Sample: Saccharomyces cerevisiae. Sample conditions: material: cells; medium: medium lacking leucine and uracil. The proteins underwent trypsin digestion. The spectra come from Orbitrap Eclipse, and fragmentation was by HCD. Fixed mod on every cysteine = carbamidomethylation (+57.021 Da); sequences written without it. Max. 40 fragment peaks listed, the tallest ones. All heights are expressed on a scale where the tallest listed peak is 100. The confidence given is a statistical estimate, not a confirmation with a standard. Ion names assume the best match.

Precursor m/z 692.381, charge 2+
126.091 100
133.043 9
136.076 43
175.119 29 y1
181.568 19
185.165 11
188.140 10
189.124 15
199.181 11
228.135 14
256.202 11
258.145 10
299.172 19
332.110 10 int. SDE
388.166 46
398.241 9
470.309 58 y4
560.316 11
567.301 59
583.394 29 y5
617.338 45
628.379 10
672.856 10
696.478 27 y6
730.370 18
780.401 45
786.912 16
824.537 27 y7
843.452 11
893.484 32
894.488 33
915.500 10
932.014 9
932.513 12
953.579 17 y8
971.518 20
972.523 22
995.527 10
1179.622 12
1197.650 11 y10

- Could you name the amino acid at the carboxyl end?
  R, arginine.

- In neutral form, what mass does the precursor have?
  With 1.00728 as the proton mass, (m/z − 1.00728) × 2 = 1382.747 Da.

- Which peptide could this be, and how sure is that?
  VSDEEQLLPVVR
P(correct): 0.99

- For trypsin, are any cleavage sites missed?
  None.

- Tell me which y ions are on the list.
  y1, y4, y5, y6, y7, y8 and y10.

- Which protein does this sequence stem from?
  Cell division cycle protein CDT1 (TAH11, P47112), residues 23 to 34.